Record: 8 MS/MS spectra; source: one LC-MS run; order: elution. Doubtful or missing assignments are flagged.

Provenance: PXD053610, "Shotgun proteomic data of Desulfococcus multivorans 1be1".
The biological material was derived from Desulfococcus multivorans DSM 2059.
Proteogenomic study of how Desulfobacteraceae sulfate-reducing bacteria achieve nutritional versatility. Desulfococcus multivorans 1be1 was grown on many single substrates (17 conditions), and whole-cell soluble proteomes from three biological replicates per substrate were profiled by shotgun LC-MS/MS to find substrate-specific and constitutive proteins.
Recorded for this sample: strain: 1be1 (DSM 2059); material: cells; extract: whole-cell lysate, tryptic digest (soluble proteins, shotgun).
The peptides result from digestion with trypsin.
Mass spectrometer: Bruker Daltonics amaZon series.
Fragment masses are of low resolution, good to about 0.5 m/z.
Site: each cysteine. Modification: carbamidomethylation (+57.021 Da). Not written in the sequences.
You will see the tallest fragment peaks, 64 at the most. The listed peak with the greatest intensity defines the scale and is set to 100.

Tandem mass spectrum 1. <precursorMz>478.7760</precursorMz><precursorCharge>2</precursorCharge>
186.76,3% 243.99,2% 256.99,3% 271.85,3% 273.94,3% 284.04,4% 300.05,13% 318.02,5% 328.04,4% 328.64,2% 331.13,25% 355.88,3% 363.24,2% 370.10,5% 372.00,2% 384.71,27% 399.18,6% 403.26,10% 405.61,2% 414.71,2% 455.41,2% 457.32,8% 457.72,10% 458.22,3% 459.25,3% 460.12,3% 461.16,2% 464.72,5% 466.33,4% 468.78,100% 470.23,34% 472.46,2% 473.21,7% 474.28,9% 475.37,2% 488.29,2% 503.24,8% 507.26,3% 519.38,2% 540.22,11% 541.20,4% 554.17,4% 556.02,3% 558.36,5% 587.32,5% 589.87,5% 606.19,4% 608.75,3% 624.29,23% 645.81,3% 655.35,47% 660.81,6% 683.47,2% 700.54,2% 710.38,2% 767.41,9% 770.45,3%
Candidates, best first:
1. AGQIIAEVR (probable)
Ion assignments: a7 (655.35); p-H2O++ (470.23); y3 (403.26); y4 (474.28); y5 (587.32); b4 (370.10); b6 (554.17); b5-NH3 (466.33); y4 iso1 (475.37); y6 (700.54)

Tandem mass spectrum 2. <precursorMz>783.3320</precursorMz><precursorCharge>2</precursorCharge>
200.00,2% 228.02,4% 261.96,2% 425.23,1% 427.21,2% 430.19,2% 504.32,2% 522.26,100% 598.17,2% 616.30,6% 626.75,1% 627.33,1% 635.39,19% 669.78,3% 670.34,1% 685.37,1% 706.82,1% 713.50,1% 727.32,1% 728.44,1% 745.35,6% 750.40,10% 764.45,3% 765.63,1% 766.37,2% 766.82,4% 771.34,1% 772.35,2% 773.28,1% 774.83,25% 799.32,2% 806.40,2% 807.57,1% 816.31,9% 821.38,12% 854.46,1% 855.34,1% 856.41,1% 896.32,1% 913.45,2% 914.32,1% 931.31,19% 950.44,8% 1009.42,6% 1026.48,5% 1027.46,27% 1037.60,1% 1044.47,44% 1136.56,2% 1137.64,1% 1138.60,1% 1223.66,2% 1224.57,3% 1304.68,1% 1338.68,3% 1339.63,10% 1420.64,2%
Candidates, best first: unassigned

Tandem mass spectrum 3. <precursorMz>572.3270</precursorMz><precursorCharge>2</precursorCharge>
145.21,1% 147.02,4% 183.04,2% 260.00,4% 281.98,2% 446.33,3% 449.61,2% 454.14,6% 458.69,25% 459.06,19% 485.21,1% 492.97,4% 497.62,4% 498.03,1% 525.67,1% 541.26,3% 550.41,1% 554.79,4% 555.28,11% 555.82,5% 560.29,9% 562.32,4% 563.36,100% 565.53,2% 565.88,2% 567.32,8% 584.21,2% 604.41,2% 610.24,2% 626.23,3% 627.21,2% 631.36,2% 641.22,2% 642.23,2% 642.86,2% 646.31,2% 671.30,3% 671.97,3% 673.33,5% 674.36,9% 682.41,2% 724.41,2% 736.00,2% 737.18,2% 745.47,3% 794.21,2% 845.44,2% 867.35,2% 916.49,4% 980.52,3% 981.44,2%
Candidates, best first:
1. QVAGDLNWLK (probable)
Ion assignments: p-H2O++ (563.36); y8++ (458.69); y4 (560.29); b6-NH3 (567.32); b5-NH3 (454.14); y5 (673.33); y2 (260.00); y1 (147.02); y8 (916.49); b9-NH3 (980.52); y3 (446.33); b6 (584.21); b8-NH3 (867.35); b9-NH3 iso1 (981.44)

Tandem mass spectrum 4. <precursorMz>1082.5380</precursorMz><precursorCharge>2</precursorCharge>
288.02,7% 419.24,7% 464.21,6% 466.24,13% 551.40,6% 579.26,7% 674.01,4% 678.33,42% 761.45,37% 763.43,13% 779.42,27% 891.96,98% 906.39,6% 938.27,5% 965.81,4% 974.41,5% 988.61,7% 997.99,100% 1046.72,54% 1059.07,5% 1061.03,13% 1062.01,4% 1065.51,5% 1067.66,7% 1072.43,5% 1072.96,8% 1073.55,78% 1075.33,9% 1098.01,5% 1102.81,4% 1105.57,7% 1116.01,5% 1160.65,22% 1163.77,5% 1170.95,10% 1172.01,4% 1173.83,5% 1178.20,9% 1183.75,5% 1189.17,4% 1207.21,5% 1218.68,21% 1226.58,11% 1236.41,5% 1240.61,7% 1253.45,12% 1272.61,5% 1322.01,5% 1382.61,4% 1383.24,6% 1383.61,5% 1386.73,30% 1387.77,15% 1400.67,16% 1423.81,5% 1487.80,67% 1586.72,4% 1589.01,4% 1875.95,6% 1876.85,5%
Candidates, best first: unassigned

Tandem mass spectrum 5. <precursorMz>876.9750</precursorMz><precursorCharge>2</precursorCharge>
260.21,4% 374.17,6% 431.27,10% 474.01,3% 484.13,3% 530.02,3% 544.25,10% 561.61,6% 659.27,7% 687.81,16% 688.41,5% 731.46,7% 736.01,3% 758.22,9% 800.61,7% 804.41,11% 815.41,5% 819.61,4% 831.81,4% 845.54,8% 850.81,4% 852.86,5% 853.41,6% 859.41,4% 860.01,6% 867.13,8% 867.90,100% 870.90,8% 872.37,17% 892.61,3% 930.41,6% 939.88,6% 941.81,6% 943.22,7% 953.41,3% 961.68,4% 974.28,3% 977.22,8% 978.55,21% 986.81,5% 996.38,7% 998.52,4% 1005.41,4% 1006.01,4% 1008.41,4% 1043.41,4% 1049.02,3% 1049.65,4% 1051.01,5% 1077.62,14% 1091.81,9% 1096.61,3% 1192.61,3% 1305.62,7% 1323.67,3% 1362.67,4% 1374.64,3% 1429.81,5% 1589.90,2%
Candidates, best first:
1. QYSPAEVSSFILGNIK (secure)
Ion assignments: p-H2O++ (867.90); y9 (978.55); y13++ (687.81); y10 (1077.62); y7 (804.41); y4 (431.27); y5 (544.25); b7-NH3 (758.22); b6-NH3 (659.27); y14++ (731.46); b12-NH3 (1305.62); y3 (374.17); y2 (260.21); b13-NH3 (1362.67); b11-NH3 (1192.61); y13 (1374.64); b10 (1096.61)

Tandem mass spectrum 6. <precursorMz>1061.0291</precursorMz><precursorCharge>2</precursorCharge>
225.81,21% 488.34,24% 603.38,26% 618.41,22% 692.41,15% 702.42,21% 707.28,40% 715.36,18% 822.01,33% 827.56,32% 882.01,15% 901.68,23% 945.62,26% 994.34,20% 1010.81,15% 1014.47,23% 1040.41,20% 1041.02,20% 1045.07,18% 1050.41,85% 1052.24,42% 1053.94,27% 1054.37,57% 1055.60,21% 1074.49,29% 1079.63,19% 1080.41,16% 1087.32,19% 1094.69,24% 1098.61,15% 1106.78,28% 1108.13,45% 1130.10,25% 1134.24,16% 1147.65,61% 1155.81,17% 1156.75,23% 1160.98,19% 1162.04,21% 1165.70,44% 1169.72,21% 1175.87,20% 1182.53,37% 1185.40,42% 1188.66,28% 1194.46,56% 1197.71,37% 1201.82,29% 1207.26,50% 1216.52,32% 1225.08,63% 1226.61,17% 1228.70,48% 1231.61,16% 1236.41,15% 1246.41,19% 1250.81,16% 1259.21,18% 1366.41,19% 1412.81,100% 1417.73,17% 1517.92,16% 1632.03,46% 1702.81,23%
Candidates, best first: not identified

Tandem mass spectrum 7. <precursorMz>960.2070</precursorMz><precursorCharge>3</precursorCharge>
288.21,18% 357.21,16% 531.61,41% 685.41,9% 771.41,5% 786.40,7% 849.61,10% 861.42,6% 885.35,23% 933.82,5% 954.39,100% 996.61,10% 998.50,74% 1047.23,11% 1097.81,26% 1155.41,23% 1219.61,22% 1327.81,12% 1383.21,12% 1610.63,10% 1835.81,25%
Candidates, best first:
1. LLTLEDTVEFFNLIQGLGLTEQEKK (probable)
Ion assignments: p-H2O+++ (954.39); y19++ (1097.81); y20++ (1155.41); b8 (885.35); y21++ (1219.61); y24++ (1383.21); y18++ (1047.23); b9-H2O (996.61); b6 (685.41); b7 (786.40)

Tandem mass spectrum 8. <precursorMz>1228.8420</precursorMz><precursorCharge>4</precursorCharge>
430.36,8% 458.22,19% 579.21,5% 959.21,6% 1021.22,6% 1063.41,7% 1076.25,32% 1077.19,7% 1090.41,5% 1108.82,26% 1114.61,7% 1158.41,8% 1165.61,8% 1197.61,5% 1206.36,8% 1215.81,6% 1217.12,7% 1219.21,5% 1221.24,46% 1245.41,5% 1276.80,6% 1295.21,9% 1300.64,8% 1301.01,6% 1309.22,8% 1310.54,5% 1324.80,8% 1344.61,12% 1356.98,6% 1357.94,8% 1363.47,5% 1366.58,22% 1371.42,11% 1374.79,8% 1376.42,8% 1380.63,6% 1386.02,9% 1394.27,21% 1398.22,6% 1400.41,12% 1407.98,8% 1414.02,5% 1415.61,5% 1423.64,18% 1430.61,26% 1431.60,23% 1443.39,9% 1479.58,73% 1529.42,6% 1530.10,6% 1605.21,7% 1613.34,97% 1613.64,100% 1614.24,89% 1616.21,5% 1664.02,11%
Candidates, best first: no peptide assigned